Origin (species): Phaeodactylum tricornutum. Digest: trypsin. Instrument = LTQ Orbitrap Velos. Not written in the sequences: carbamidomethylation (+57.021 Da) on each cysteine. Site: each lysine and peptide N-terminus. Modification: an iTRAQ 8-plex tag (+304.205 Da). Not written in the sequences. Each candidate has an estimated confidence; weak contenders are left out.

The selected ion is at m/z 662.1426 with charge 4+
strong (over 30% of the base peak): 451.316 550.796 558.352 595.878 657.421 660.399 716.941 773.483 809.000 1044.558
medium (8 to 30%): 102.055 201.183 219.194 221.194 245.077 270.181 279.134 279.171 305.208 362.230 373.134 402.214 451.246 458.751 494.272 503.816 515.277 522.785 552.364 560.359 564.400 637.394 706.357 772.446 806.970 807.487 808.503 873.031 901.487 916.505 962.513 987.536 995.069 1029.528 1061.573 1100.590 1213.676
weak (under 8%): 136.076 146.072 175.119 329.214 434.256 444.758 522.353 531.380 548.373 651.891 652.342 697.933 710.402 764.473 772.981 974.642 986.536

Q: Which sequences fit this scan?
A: GPVVDEQALIEALQTGKLR
Match probability: 0.99

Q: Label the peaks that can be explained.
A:
| m/z | ion |
|---|---|
| 102.055 | imm E |
| 175.119 | y1 |
| 245.077 | int(DE) |
| 362.230 | b1 |
| 373.134 | int(DEQ) |
| 503.816 | y6 2+ |
| 558.352 | b3 |
| 560.359 | y7 2+ |
| 595.878 | y8 2+ |
| 651.891 | y9-NH3 2+ |
| 657.421 | b4 |
| 660.399 | y9 2+ |
| 716.941 | y10 2+ |
| 764.473 | y11-H2O 2+ |
| 772.446 | b5 |
| 773.483 | y11 2+ |
| 809.000 | y12 2+ |
| 873.031 | y13 2+ |
| 901.487 | b6 |
| 986.536 | y15-NH3 2+ |
| 995.069 | y15 2+ |
| 1100.590 | b8 |
| 1213.676 | b9 |

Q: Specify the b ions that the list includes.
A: b1, b3, b4, b5, b6, b8 and b9.

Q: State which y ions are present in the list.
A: y1, y6, y7, y8, y9, y10, y11, y12, y13 and y15.

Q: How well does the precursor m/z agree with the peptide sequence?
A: Calculated m/z: 662.1416; error: +1.5 ppm.

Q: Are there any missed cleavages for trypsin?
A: Yes: after K17 (1 in all).